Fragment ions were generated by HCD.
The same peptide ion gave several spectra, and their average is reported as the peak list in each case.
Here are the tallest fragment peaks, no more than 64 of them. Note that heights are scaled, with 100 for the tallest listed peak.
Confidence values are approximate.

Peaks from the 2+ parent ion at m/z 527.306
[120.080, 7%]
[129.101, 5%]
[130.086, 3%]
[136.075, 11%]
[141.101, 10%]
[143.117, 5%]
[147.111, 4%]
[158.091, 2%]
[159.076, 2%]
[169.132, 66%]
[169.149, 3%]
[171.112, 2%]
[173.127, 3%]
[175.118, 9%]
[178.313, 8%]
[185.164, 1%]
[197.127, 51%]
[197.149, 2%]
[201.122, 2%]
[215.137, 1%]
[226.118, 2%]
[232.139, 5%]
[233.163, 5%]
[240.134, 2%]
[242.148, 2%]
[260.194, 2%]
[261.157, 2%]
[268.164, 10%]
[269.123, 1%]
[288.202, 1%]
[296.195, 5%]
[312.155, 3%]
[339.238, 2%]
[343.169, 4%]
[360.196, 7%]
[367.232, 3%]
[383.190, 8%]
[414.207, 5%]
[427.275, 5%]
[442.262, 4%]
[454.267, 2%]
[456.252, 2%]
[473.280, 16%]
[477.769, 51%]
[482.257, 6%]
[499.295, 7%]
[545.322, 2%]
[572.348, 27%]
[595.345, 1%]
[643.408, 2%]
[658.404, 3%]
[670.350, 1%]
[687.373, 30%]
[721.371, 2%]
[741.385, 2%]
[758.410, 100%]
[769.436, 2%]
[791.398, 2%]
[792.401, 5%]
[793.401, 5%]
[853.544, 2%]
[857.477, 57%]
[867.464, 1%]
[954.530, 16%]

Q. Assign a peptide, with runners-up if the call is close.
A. VPVADVLQGR
Conf.: 0.99

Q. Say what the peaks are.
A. y7 (758.410) | a2 (169.132) | y8 (857.477) | y9(2+) (477.769) | b2 (197.127) | y6 (687.373) | y5 (572.348) | y9 (954.530) | y4 (473.280) | int PVA (268.164) | y1 (175.118) | int PVAD (383.190) | y3 (360.196) | b5 (482.257) | b3 (296.195) | int VA-CO (143.117) | y2 (232.139) | y3-NH3 (343.169) | b4 (367.232) | int VA (171.112) | y4-NH3 (456.252) | y1-NH3 (158.091) | int LQ (242.148) | a4 (339.238) | y7-NH3 (741.385) | a5 (454.267) | int PVADVL (595.345) | y6-NH3 (670.350)

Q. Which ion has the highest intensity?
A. m/z 758.410 is identified as y7, representing the last 7 residues (ADVLQGR), charge 1+.

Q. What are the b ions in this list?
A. b2, b3, b4 and b5.